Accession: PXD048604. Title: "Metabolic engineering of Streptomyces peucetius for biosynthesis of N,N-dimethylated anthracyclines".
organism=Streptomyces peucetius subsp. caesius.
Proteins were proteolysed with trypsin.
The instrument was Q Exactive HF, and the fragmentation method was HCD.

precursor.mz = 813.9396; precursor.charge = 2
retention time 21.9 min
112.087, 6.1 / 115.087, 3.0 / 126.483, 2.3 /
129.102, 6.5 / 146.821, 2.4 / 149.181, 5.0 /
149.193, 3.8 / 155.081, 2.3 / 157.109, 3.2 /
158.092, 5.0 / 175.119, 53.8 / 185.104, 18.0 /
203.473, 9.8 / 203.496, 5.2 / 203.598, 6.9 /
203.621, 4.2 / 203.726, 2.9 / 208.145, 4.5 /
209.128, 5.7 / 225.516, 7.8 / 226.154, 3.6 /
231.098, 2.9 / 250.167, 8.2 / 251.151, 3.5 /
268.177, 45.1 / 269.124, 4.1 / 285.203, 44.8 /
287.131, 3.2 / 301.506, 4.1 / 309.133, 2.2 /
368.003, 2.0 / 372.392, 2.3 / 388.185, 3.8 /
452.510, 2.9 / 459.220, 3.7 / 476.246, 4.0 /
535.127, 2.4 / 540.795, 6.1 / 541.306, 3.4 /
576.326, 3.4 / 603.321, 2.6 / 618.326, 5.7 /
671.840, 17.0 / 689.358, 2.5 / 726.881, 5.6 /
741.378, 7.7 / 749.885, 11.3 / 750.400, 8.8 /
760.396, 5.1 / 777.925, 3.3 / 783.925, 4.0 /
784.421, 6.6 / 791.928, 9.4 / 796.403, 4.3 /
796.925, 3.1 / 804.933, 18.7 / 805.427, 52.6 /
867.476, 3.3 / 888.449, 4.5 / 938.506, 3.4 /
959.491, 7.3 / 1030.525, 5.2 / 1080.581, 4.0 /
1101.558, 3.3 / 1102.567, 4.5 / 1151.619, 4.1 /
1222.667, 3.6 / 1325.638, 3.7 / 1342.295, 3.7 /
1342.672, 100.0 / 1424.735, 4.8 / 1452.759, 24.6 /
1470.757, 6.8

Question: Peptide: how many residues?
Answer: Number of residues: 17.

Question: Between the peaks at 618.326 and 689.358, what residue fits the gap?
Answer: With a residue mass of 71.037, alanine (A) matches the gap of 71.032.

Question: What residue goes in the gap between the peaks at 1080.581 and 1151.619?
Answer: Gap: 71.038 | Match: alanine (A) | Residue mass: 71.037

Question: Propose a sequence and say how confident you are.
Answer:
* KRPGSAAAQAAAAATER: 0.99

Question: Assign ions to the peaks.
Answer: 175.119 = y1; 476.246 = y4; 618.326 = y6; 689.358 = y7; 760.396 = y8; 888.449 = y9; 959.491 = y10; 1030.525 = y11; 1101.558 = y12; 1342.672 = y15; 671.840 = y15++; 749.885 = y16++; 285.203 = b2; 867.476 = b9; 938.506 = b10; 1080.581 = b12; 540.795 = b12++; 1151.619 = b13; 576.326 = b13++; 1222.667 = b14; 1452.759 = b16; 726.881 = b16++; 157.109 = y1-H2O; 158.092 = y1-NH3; 287.131 = y2-NH3; 388.185 = y3-NH3; 459.220 = y4-NH3; 1325.638 = y15-NH3; 741.378 = y16-NH3++; 268.177 = b2-NH3; 603.321 = b14-NH3++; 804.933 = parent-H2O++; 805.427 = parent-NH3++; 155.081 = int(PG); 231.098 = int(TE); 112.087 = immonium R-NH3

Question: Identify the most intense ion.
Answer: m/z 1342.672 is identified as y15, representing the last 15 residues (PGSAAAQAAAAATER), charge 1+.